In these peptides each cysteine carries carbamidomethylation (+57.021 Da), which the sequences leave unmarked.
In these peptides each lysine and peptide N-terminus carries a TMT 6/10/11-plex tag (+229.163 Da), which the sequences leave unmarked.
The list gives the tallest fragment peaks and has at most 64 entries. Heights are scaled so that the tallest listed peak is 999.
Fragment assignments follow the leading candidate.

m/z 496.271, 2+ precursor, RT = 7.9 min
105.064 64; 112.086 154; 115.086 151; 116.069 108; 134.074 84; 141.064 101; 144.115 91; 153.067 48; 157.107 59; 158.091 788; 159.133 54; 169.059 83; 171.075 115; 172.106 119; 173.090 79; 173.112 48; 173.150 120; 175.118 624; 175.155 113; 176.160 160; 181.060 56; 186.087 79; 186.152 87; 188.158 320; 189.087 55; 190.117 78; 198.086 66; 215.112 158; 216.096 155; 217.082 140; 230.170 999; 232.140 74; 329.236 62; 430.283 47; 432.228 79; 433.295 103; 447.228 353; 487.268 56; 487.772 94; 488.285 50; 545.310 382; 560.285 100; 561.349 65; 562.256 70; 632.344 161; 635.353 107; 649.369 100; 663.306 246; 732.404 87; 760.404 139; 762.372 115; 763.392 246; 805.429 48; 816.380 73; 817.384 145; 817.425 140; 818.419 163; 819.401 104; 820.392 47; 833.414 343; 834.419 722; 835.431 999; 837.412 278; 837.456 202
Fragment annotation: 175.12 -> y1, 232.14 -> y2, 447.23 -> y4, 562.26 -> y5, 663.31 -> y6, 329.24 -> b1, 430.28 -> b2, 545.31 -> b3, 632.34 -> b4, 760.40 -> b5, 817.43 -> b6, 157.11 -> y1-H2O, 158.09 -> y1-NH3, 215.11 -> y2-NH3, 732.40 -> a5, 487.27 -> precursor-H2O++, 112.09 -> immonium R-NH3, 230.17 -> whole tag
Candidate peptides:
1) VTDSQGR [0.95]
Molecular formula: C37[13C]4H71N12[15N]O15; Explained intensity: 40%; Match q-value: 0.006; Protein: Clp ATPase C-terminal domain-containing protein (HaLaN_18908, A0A699ZS50)

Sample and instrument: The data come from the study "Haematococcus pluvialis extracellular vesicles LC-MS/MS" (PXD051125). EVs isolated from culture medium; proteins extracted with an exosome protein kit, reduced with DTT, alkylated with iodoacetamide, trypsin digested, C18 desalted, TMT labelled, HPLC fractionated, LC-MS/MS, MaxQuant. Recorded for this sample: organism: Haematococcus pluvialis; material: extracellular vesicles from culture medium; treatment: high light (350 µmol/m2/s) and sodium acetate (45 mM) stress; extract: exosome protein extraction kit, tryptic peptides; method: TMT labelling, HPLC fractionation, LC-MS/MS. Cleavage enzyme: trypsin.